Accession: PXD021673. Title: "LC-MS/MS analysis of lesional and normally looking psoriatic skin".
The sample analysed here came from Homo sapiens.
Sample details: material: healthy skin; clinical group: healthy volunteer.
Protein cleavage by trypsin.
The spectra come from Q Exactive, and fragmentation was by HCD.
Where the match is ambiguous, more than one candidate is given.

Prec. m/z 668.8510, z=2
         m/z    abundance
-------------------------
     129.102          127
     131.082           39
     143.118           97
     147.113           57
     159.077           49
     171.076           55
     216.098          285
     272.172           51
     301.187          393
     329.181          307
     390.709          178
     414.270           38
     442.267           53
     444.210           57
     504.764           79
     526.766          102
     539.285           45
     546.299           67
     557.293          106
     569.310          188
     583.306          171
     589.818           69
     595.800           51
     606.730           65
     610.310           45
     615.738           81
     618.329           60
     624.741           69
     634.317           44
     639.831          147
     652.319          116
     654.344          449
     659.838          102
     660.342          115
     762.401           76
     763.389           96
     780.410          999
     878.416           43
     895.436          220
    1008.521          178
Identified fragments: 129.102 y1-H2O; 131.082 a2; 147.113 y1; 159.077 b2; 216.098 b3; 301.187 a4; 329.181 b4; 390.709 y6(2+); 414.270 a5; 442.267 b5; 504.764 y8(2+); 539.285 b6-H2O; 546.299 y4; 557.293 b6; 589.818 y10(2+); 595.800 b11(2+); 618.329 y11(2+); 654.344 b7; 660.342 prec-NH3(2+); 762.401 y6-H2O; 763.389 y6-NH3; 780.410 y6; 878.416 y7-NH3; 895.436 y7; 1008.521 y8
First choice: TGGIIDPHRNEK
Certainty: very high
Elemental formula: C56H93N19O19
Intensity explained: 75%
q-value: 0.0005
Source protein: Desmoplakin (DSP, P15924)
Residues: 2055-2066
Observed mass: 1335.687 Da
Termini: one end was not made by the enzyme